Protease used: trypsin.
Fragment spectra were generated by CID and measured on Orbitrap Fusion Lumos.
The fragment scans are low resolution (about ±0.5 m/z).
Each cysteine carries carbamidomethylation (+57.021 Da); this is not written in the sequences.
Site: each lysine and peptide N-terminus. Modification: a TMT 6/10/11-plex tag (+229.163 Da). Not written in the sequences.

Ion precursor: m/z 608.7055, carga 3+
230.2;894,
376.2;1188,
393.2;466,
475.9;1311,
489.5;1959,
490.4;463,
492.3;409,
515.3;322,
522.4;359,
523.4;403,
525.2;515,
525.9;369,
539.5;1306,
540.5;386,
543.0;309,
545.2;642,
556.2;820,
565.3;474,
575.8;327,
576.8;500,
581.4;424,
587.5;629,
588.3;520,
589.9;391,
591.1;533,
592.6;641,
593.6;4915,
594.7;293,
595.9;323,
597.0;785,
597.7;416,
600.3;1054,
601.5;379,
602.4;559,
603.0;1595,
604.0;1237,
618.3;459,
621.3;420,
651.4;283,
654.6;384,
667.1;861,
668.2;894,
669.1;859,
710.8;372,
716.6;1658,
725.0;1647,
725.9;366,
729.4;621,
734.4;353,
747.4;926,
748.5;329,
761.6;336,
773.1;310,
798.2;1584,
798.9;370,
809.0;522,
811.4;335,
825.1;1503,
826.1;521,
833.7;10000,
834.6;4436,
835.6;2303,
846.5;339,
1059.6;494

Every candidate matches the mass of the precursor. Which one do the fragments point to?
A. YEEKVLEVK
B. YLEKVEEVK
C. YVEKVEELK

Answer C: YVEKVEELK. b and y ion matches: 8 for A, 5 for B and 15 for C.

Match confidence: near certain, 99%
Ion assignments: 376.2 [y1] | 393.2 [b1] | 489.5 [y2] | 490.4 [y2 M+1] | 492.3 [b2] | 539.5 [b5++] | 593.6 [a3 or y6-H2O++] | 600.3 [y3-H2O] | 601.5 [y3-H2O M+1] | 602.4 [y6++] | 618.3 [y3] | 621.3 [b3] | 667.1 [y7++] | 668.2 [b7++] | 716.6 [y8++] | 725.0 [b8++] | 747.4 [y4] | 748.5 [y4 M+1] | 846.5 [y5]